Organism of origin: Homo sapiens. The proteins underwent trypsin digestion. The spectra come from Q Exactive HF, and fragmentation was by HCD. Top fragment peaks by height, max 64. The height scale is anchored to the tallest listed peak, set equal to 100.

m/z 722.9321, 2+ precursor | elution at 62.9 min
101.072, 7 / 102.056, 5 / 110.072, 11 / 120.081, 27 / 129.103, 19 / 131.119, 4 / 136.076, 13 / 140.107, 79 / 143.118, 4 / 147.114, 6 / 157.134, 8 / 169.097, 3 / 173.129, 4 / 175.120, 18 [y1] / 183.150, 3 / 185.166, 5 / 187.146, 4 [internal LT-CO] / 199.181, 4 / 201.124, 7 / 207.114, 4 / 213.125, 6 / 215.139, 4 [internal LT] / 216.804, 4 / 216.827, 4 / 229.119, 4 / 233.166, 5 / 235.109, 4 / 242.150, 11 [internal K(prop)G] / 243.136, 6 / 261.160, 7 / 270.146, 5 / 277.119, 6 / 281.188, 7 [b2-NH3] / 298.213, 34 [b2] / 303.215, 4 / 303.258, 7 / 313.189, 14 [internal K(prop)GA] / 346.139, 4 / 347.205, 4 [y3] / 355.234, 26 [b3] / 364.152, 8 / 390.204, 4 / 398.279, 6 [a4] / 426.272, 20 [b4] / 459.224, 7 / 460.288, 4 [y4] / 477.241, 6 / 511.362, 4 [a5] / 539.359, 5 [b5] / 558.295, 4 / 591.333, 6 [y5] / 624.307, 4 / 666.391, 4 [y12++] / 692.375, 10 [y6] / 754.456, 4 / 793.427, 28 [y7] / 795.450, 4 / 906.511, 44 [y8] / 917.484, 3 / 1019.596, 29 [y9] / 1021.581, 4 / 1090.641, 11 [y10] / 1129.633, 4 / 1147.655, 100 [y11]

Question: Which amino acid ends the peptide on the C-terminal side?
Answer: The residue is arginine (R).

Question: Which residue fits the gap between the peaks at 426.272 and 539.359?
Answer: Gap 113.087: leucine or isoleucine (L/I), residue mass 113.084.

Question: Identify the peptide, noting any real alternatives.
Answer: LK(prop)GAILTTMLATR [90%]

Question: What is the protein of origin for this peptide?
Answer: Calcium/calmodulin-dependent protein kinase type II subunit beta (CAMK2B, Q13554), residues 300 to 312; the same sequence is also encoded elsewhere (other genes: 2).

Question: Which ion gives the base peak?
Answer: m/z 1147.655 is identified as y11, representing the last 11 residues (GAILTTMLATR), charge 1+.

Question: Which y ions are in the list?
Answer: y1, y3, y4, y5, y6, y7, y8, y9, y10, y11 and y12.